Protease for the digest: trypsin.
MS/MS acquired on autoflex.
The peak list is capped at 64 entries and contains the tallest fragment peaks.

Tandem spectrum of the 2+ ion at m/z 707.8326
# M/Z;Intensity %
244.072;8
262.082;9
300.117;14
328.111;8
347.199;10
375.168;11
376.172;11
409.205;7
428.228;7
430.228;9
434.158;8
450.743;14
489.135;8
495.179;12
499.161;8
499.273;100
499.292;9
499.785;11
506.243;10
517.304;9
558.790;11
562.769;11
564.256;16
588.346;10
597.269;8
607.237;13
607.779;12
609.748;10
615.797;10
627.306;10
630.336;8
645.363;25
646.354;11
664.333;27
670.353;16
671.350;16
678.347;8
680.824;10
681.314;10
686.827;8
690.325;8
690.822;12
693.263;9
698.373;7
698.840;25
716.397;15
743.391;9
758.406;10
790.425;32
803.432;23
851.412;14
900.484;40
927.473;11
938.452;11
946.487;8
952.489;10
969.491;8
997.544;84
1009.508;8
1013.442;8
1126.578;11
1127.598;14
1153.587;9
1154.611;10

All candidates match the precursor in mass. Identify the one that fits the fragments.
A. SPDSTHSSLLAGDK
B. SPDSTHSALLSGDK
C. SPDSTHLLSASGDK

The answer is C. Matches (b and y ions) = 5 for A, 6 for B and 9 for C.

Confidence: near certain, 99%
Labelled peaks: b3 (300.117), y6 (564.256), b6-H2O (607.237), y12^2 (615.797), y13^2 (664.333), prec-H2O^2 (698.840), y8 (790.425), b8 (851.412), y9 (927.473), b9 (938.452), b10 (1009.508)